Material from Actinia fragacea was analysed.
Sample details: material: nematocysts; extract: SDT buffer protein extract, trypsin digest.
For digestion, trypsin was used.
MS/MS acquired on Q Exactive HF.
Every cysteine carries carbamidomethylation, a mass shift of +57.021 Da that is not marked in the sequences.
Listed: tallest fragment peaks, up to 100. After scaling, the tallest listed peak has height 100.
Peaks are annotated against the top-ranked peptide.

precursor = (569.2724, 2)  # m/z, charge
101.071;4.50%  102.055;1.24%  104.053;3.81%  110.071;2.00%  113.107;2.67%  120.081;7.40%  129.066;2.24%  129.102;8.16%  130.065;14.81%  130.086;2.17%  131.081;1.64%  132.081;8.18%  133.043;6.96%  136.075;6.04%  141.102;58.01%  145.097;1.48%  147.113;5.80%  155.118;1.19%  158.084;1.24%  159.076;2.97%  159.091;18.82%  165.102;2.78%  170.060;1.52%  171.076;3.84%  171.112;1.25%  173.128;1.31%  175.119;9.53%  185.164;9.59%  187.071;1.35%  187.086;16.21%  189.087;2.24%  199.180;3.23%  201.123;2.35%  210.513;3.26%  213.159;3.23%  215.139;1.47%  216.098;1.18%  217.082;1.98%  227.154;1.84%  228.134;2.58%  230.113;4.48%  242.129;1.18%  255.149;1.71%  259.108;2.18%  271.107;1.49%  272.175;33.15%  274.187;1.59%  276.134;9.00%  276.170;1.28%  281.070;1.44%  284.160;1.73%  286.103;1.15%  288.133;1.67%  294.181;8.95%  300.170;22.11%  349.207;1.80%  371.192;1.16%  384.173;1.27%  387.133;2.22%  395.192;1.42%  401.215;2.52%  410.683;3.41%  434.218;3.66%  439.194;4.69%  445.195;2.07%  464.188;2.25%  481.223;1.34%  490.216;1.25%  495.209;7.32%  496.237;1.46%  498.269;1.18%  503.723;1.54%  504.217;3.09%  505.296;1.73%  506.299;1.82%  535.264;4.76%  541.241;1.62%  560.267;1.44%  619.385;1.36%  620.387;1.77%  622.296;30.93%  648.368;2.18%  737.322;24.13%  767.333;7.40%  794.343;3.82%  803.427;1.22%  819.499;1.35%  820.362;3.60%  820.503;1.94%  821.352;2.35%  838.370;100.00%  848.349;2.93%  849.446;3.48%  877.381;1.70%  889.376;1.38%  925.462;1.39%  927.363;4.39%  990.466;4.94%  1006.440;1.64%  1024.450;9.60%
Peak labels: y7 838.370; a2 272.175; y5 622.296; y6 737.322; b2 300.170; W immonium 159.091; y8 1024.450; y1 175.119; C(cam) immonium 133.043; y4 535.264; ST-H2O internal 171.076; y3 434.218; y7-H2O 820.362; y7-H2O^2 410.683; y8-NH3^2 504.217; b3 401.215; y7-NH3 821.352; ST internal 189.087; TD internal 217.082; WT internal 288.133; y8-H2O 1006.440; y2 274.187; y8-H2O^2 503.723; parent-H2O^2 560.267
Leading candidate: LWTDSTCVR - very strong, 99%
Modified residues: only the fixed ones
Calculated monoisotopic mass: 1136.5284 Da
Precursor error: +1.6 ppm
Cleavages seen: 8 of 8
Neutral mass: 1136.530 Da
Stretches of unproven order: none